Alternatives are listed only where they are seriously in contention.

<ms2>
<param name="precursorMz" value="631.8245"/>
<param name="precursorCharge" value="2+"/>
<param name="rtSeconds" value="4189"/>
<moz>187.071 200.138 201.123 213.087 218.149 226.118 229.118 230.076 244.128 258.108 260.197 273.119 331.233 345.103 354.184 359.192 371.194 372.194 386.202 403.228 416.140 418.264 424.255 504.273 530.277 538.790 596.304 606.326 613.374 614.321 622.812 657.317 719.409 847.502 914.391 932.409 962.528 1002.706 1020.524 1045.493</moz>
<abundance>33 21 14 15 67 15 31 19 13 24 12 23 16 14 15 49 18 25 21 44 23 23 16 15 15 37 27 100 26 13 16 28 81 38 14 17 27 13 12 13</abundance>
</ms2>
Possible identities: {"ADNDKLGMSLAK": "99%"}
Mods: none
Chemical formula: C52H91N15O19S
Share of listed intensity explained: 67%
Bond coverage: 9 of 11
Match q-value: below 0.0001
Protein's organism: Chlorobaculum tepidum
Observed mass: 1261.634 Da
Stretches of unproven order: G7-M8, A11-K12
Interpreted peaks: b2 = 187.07, y2-H2O = 200.14, y2-NH3 = 201.12, y2 = 218.15, internal DN = 230.08, internal DK = 244.13, a3 = 273.12, y3 = 331.23, internal DND = 345.10, b4 = 416.14, y4 = 418.26, y8 2+ = 424.26, y10-NH3 2+ = 530.28, y10 2+ = 538.79, y11 2+ = 596.30, y6 = 606.33, precursor-H2O 2+ = 622.81, b6 = 657.32, y7 = 719.41, y8 = 847.50, b9-H2O = 914.39, b9 = 932.41, y9 = 962.53, b10 = 1045.49

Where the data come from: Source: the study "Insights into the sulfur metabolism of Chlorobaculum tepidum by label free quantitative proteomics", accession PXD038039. The analysed material came from Chlorobaculum tepidum TLS. The sample: material: whole cell lysate; time: 20 hours post incubation. The protease used was trypsin. Peptides were fragmented with HCD.